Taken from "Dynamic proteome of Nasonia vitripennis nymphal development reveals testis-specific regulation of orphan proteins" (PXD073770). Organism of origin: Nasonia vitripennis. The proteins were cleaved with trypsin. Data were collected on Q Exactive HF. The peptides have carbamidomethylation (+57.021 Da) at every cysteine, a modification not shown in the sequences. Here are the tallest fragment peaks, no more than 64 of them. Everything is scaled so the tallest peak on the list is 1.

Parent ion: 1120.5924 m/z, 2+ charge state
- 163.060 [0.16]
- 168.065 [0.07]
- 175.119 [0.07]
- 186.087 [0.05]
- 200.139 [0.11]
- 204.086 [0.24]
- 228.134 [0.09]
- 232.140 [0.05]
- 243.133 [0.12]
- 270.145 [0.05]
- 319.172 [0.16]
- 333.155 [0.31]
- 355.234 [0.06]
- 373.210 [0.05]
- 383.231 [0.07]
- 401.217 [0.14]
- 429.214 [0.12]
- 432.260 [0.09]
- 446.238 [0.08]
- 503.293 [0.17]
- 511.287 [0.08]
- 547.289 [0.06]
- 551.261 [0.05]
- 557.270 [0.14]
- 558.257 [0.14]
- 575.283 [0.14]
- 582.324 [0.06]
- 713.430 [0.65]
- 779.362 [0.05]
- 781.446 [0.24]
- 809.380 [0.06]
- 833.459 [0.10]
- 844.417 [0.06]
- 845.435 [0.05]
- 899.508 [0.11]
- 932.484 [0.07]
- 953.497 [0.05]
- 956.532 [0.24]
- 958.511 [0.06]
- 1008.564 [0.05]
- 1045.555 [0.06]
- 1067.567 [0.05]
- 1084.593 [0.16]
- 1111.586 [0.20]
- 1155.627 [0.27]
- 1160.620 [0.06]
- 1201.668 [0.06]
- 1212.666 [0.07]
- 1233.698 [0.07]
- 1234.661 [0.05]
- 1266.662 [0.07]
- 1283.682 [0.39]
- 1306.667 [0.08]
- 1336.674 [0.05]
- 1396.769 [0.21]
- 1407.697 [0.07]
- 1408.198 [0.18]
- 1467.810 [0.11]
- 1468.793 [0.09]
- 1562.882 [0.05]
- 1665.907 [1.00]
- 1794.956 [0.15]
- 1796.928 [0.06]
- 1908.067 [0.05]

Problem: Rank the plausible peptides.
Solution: QGFLEPTAIQAQGWPIALSGR
How sure: very strong, 99%
Could also be: none

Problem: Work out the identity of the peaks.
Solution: {"y1": 175.119, "y2": 232.140, "y3": 319.172, "y4": 432.260, "y5": 503.293, "y7": 713.430, "y8": 899.508, "y9": 956.532, "y10": 1084.593, "y11": 1155.627, "y12": 1283.682, "y13": 1396.769, "y14": 1467.810, "y16": 1665.907, "y16^2": 833.459, "y17": 1794.956, "b2": 186.087, "b3": 333.155, "b4": 446.238, "b5": 575.283, "b8": 844.417, "b4-NH3": 429.214, "b5-H2O": 557.270, "b5-NH3": 558.257, "b10-H2O": 1067.567, "b12-H2O": 1266.662, "a5": 547.289, "precursor-H2O^2": 1111.586, "int. LE": 243.133, "int. PTA": 270.145, "int. PTAI": 383.231, "int. PTAIQ": 511.287, "int. PTAIQA": 582.324}

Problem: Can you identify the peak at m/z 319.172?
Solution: At m/z 319.172: y3, corresponding to the last 3 residues (SGR), charge 1+.

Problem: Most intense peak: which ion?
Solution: For m/z 1665.907, the assignment is y16: the last 16 residues (PTAIQAQGWPIALSGR), charge 1+.

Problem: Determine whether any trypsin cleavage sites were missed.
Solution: Missed cleavages: none.